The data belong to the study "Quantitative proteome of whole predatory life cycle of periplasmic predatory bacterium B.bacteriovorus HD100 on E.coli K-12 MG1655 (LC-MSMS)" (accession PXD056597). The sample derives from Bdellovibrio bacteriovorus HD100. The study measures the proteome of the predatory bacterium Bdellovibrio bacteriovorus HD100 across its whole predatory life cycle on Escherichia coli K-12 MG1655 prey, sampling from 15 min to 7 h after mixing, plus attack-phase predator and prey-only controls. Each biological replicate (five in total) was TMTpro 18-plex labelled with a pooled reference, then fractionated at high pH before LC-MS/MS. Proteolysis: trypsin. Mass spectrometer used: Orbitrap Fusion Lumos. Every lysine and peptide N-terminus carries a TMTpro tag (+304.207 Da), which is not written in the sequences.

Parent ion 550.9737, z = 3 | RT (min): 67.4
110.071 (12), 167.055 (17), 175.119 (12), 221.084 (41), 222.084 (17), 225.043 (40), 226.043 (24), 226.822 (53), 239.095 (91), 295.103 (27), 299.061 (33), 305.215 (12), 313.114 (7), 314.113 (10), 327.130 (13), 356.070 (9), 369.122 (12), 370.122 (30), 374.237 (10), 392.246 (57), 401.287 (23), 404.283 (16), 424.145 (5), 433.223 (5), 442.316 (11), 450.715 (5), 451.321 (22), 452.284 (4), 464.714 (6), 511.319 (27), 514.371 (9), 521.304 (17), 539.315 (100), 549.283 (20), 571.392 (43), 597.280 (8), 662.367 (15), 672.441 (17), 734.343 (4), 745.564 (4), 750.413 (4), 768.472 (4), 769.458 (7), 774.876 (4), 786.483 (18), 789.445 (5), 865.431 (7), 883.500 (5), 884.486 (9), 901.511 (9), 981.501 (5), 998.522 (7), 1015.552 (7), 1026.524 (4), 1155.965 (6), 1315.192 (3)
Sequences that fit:
  SFPNDNTGIILR	99%
Chemical formula: C67[13C]7H120N18[15N]2O22
Monoisotopic mass: 1649.9062 Da
Explained intensity: 41%
Bonds covered: 10 of 11
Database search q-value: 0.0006
Taxon: Bdellovibrio bacteriovorus
Measured neutral mass: 1649.899 Da
Residues the ladder does not order: none
Fragment matches:
y(1): 175.12
y(3): 401.29
y(4): 514.37
y(5): 571.39
y(6): 672.44
y(7): 786.48
y(8): 901.51
y(9): 1015.55
b(1): 392.25
b(2): 539.32
b(4): 750.41
b(5): 865.43
y(7)-H2O: 768.47
y(7)-NH3: 769.46
y(8)-H2O: 883.50
y(8)-NH3: 884.49
y(9)-NH3: 998.52
b(2)-H2O: 521.30
a(2): 511.32
internal PND: 327.13
tag ion: 305.22